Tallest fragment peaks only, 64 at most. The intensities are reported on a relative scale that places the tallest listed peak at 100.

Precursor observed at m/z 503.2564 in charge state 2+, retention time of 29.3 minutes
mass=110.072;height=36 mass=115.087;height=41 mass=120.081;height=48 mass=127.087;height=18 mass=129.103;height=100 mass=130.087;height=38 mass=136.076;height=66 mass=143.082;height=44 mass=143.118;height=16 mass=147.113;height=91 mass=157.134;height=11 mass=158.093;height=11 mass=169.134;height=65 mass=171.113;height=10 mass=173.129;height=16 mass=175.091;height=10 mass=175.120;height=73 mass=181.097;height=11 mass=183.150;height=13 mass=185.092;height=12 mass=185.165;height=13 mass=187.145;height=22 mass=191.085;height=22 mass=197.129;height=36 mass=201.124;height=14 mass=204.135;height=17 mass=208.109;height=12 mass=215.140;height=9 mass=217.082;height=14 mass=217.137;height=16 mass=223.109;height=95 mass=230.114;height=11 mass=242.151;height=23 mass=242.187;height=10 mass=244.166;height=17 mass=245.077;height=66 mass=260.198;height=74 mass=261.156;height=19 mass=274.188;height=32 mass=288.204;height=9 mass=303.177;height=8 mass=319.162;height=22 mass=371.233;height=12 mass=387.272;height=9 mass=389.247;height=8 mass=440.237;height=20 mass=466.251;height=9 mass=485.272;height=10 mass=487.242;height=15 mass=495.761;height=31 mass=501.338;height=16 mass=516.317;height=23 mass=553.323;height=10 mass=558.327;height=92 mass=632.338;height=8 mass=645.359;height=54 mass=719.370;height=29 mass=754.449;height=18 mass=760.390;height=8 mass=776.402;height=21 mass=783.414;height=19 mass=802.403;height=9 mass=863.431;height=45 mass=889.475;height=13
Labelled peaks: 115.087 a2 | 143.082 b2 | 158.093 y1-NH3 | 175.120 y1 | 230.114 b3 | 288.204 y2 | 387.272 y3 | 516.317 y4 | 645.359 y5 | 776.402 y6 | 863.431 y7
Peptide call: AASMEEVLR
Match probability: 99%
Matched intensity: 19% | Bond coverage: 7 of 8

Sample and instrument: For digestion, trypsin was used. Fragmented by HCD.